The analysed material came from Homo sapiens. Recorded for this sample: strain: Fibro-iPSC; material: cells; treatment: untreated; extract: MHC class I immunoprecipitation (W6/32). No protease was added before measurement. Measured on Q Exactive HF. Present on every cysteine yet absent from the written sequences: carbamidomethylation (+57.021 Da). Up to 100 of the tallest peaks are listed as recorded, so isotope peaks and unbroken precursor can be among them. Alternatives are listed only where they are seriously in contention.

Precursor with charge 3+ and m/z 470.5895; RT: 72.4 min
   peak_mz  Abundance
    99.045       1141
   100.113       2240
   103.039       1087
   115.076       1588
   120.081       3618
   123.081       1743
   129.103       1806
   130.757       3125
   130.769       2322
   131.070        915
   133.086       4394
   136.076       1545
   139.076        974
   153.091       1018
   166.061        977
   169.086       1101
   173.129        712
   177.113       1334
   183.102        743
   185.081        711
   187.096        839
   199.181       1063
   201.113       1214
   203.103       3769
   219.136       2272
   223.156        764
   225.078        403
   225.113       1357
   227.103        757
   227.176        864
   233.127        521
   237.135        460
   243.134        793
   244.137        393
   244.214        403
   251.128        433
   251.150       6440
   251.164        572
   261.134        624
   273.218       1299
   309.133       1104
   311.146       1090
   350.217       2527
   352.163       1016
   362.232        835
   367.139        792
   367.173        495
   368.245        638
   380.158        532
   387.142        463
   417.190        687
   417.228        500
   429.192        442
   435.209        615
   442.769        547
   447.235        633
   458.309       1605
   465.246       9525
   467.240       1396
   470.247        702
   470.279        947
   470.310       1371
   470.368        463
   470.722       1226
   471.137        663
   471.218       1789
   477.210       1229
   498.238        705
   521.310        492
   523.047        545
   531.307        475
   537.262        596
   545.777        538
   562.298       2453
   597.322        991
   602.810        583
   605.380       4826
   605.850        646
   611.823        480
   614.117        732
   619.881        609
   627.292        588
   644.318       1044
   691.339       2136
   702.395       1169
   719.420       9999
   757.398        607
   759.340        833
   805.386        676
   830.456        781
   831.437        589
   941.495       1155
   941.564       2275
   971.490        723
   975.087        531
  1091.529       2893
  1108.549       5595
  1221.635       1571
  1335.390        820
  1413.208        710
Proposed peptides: {"LHVDPENFRLLG": "confident"}
Mods: none; Calculated mass: 1408.7463 Da; Mass error: +0.3 ppm; Share of listed intensity explained: 46%; Order not fixed by the main ion series: L1-H2, L11-G12
Marked peaks: y6 (719.420); b4 (465.246); b2 (251.150); b9 (1108.549); y5 (605.380); Imm-F (120.081); b9-NH3 (1091.529); b3 (350.217); b5 (562.298); b6 (691.339); y4 (458.309); b10 (1221.635); y6-NH3 (702.395); int. LL-CO (199.181); int. PENFR (644.318); int. HVD (352.163); int. LL (227.176); y7-H2O (830.456); a2 (223.156); int. PE (227.103); b7 (805.386); b4-H2O (447.235); int. PENFRL (757.398); y7-NH3 (831.437); b10-NH3^2 (602.810); b9-H2O^2 (545.777); b4^2 (233.127); int. NFRL (531.307); int. HV (237.135)